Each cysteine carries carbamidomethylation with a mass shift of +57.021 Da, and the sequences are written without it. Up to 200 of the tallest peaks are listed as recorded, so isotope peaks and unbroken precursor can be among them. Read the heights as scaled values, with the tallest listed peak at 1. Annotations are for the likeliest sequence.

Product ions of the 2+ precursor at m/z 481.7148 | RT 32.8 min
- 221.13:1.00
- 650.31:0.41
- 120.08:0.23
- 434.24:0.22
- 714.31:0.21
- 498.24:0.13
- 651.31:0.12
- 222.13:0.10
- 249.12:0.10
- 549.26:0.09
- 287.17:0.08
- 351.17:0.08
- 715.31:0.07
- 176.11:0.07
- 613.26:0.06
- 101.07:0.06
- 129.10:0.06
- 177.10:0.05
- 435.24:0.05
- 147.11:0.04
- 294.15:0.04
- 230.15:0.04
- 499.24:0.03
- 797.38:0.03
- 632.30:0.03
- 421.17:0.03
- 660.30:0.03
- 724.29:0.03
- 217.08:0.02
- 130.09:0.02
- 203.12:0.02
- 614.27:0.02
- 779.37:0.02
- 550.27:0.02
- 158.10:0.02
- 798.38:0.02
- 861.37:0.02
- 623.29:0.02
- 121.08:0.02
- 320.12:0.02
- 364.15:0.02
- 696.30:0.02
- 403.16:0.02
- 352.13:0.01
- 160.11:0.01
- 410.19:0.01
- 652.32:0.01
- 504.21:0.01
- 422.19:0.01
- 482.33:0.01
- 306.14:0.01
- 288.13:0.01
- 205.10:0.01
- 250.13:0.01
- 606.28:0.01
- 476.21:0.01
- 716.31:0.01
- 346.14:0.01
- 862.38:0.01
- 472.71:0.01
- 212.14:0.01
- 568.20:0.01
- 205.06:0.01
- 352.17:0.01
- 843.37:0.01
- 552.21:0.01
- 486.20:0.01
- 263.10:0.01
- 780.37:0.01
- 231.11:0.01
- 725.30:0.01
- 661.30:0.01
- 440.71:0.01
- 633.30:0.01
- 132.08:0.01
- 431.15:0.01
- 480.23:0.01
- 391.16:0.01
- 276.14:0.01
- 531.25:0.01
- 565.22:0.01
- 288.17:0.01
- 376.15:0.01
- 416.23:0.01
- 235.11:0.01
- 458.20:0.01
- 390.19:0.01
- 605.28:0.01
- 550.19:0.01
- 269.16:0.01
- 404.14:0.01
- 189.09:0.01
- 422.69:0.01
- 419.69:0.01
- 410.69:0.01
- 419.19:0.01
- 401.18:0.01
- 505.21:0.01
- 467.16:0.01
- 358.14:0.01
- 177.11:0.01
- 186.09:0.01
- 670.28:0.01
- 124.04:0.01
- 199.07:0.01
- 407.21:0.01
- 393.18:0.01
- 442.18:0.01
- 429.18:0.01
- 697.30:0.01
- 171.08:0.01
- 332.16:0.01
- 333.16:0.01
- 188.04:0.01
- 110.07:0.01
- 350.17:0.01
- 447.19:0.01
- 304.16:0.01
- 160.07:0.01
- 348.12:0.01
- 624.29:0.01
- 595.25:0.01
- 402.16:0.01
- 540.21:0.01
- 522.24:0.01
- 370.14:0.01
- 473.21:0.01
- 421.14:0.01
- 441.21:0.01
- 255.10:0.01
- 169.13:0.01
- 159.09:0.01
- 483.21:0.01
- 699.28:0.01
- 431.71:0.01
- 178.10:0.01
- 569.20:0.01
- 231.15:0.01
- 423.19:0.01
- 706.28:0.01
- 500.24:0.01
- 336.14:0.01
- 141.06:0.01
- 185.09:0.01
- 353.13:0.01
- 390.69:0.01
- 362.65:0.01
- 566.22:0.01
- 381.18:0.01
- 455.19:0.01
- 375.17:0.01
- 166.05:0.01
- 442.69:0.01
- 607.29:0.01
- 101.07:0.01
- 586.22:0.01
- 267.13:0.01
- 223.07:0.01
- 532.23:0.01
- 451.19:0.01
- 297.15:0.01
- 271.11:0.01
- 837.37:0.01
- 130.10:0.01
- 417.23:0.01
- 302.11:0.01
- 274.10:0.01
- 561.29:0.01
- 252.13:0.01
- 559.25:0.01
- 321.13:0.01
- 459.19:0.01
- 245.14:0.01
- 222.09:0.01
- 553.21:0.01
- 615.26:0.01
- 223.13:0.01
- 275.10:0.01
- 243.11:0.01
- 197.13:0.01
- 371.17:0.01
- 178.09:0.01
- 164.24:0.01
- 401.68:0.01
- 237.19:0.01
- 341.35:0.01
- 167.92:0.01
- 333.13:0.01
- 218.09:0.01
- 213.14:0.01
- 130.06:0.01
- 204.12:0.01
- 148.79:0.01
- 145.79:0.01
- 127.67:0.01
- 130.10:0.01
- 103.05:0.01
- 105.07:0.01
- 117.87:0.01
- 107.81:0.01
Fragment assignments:
147.11: y1
294.15: y2
351.17: y3
498.24: y4
613.26: y5
714.31: y6
861.37: y7
249.12: b2
350.17: b3
129.10: y1-H2O
130.09: y1-NH3
230.15: y2-CH4SO
276.14: y2-H2O
287.17: y3-CH4SO
333.16: y3-H2O
434.24: y4-CH4SO
480.23: y4-H2O
549.26: y5-CH4SO
595.25: y5-H2O
650.31: y6-CH4SO
696.30: y6-H2O
797.38: y7-CH4SO
843.37: y7-H2O
422.19: y7-H2O++
231.11: b2-H2O
332.16: b3-H2O
447.19: b4-H2O
221.13: a2
472.71: precursor-H2O++
177.10: FG-CO internal
189.09: TD-CO internal
199.07: TD-H2O internal
205.06: GM[Oxidation] internal
205.10: FG internal
217.08: TD internal
235.11: DF-CO internal
263.10: DF internal
320.12: DFG internal
346.14: FTD-H2O internal
352.13: FGM[Oxidation] internal
364.15: FTD internal
421.17: TDFG internal
467.16: DFGM[Oxidation] internal
120.08: Imm-F
121.08: Imm-F M+1
178.10: FG-CO internal M+1
218.09: TD internal M+1
222.13: a2 M+1
223.13: a2 M+2
231.15: y2-CH4SO M+1
250.13: b2 M+1
288.17: y3-CH4SO M+1
321.13: DFG internal M+1
352.17: y3 M+1
353.13: FGM[Oxidation] internal M+1
422.69: y7-H2O++ M+1
423.19: y7-H2O++ M+2
435.24: y4-CH4SO M+1
473.21: precursor-H2O++ M+1
499.24: y4 M+1
550.27: y5-CH4SO M+1
614.27: y5 M+1
651.31: y6-CH4SO M+1
652.32: y6-CH4SO M+2
697.30: y6-H2O M+1
715.31: y6 M+1
716.31: y6 M+2
798.38: y7-CH4SO M+1
862.38: y7 M+1
Interpretation: TFTDFGM[Oxidation]K
ID confidence: 99%
Modified residues: oxidation on M7
Share of listed intensity explained: 81%
Backbone bonds with an ion: 7 of 7
Neutral mass: 961.415 Da
Termini: one end was not made by the enzyme
Residues whose order the peaks leave open: none

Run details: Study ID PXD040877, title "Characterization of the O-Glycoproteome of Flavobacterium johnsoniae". Sample species: Flavobacterium johnsoniae UW101. Conditions of this sample: strain: UW101; material: soluble fraction; extract: SDS-PAGE gel bands, trypsin digest. The protease here was trypsin. Spectrometer: Orbitrap Fusion Lumos.